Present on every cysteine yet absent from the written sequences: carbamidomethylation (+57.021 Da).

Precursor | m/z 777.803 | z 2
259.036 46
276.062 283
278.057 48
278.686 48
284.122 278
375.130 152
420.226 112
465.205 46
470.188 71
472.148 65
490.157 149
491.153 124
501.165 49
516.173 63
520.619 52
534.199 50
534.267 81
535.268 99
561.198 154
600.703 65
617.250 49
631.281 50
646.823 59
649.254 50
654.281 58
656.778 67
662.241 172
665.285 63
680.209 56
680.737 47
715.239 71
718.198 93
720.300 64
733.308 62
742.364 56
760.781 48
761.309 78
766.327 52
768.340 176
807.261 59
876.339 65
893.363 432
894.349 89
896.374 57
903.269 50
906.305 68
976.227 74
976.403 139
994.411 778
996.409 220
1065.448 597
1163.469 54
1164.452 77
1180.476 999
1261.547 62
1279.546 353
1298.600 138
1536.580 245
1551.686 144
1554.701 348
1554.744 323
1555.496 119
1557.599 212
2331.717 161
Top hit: DCVDATDEDNCLK
Confidence: 99%
Modifications: only the fixed ones; Theoretical neutral mass: 1553.5974 Da; Bonds covered: 8 of 12; Neutral mass: 1553.591 Da; Order not shown by the fragments: D1-C2, D7-E8, C11-K13
Assignments:
1180.476	y10
994.411	y8
1065.448	y9
893.363	y7
1279.546	y11
276.062	b2
662.241	b6
561.198	b5
375.130	b3
490.157	b4
976.403	y8-H2O
420.226	y3
534.267	y4
761.309	y6-NH3
906.305	b8
472.148	b4-H2O
876.339	y7-NH3
1261.547	y11-H2O
631.281	y5-H2O

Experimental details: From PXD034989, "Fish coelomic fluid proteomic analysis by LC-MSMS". Proteins were cut into peptides with trypsin. Note that the instrument was timsTOF Pro.